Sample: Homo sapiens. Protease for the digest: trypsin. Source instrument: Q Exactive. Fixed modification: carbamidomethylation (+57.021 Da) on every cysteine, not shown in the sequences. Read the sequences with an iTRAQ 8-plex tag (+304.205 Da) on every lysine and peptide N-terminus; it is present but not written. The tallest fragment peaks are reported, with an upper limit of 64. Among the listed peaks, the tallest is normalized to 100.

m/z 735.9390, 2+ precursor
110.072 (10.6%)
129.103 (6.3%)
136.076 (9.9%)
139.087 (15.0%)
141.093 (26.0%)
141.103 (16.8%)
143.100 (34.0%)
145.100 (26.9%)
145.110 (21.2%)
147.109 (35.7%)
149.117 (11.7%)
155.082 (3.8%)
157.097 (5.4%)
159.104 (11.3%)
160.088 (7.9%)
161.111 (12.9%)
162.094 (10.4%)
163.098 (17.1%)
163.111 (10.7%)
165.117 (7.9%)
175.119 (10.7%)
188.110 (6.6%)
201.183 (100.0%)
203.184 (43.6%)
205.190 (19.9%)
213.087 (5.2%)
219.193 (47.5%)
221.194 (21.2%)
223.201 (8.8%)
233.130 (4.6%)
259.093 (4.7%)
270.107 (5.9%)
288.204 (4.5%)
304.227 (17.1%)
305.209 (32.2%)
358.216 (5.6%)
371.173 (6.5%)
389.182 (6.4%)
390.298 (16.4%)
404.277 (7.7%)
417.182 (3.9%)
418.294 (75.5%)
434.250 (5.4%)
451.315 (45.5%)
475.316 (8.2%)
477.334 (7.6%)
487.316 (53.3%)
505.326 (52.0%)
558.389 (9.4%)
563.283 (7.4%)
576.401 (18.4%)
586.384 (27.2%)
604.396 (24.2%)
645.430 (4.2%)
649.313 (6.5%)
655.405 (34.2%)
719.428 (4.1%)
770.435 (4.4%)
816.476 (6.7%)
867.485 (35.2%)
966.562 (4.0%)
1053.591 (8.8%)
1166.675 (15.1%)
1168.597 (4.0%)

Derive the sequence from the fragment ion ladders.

A precursor at m/z 735.9390 with charge 2+ means a neutral mass of 1469.863 Da.

y series, C-terminal end first, starting from the mass of water plus a proton (19.018):
y1 451.315: +432.297 = K(+304.21)
y3 655.405: +204.090 = a gap consistent with F + G
y4 770.435: +115.030 = D
y5 867.485: +97.050 = P
y6 966.562: +99.077 = V
y7 1053.591: +87.029 = S
Mass difference, last y ion to MH+: 417.28 = L/I with the terminal +304.21

Stepping through the b ions from the N-terminus, beginning from a proton (1.007):
b1 418.294: +417.287 = L/I with the terminal +304.21
b2 505.326: +87.032 = S
b3 604.396: +99.070 = V
b5 816.476: +212.080 = a gap consistent with D + P
Subtract the last b ion from the whole peptide (MH+, less water): 636.38 = a gap (residues unknown)

Reading, N- to C-terminus: LSVPD<204.090>K (unresolved stretches are given as masses). I and L are not distinguished.

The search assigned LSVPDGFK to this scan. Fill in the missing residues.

The gap of 204.090 is GF, calculated 204.090.
The whole peptide comes to 1469.870 Da, against 1469.863 measured.

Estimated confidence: confident, 99%
Explained peaks: 270.107 is int. PDG, 390.298 is a1, 418.294 is b1, 434.250 is y5++, 451.315 is y1, 477.334 is a2, 487.316 is b2-H2O, 505.326 is b2, 576.401 is a3, 586.384 is b3-H2O, 604.396 is b3, 655.405 is y3, 770.435 is y4, 816.476 is b5, 867.485 is y5, 966.562 is y6, 1053.591 is y7